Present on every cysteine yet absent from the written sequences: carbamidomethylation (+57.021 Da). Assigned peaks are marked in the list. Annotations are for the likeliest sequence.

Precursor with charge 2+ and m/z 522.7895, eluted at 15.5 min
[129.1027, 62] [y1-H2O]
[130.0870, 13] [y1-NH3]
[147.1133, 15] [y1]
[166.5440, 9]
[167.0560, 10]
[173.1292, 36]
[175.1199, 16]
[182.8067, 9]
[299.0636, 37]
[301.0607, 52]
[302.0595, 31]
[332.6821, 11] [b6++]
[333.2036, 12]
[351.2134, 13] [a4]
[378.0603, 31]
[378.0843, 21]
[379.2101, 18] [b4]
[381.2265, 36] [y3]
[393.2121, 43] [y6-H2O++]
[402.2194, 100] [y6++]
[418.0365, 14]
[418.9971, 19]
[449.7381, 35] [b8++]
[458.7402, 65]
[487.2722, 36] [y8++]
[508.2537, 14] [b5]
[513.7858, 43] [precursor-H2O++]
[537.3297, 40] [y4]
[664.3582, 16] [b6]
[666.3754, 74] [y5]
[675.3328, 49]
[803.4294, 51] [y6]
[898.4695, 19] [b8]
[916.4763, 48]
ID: AGLHERPHK
Confidence: almost certain, 99%
PTMs: none
Formula: C45H73N17O12
Share of listed intensity explained: 58%
Protein match: Ubiquitin carboxyl-terminal hydrolase 42 (USP42, Q9H9J4)
Location: 1086-1094
Taxon: Homo sapiens
Measured neutral mass: 1043.564 Da
Order not shown by the fragments: G2-L3, P7-H8

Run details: The specimen is from Homo sapiens. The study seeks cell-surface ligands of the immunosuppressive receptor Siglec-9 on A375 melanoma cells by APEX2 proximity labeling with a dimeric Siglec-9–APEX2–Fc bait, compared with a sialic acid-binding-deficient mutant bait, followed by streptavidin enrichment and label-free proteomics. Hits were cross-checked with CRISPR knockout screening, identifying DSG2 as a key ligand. Recorded for this sample: strain: A375 melanoma cell line; material: cells; extract: streptavidin enrichment of biotinylated proteins. The peptides result from digestion with trypsin. Acquisition: HCD on Q Exactive.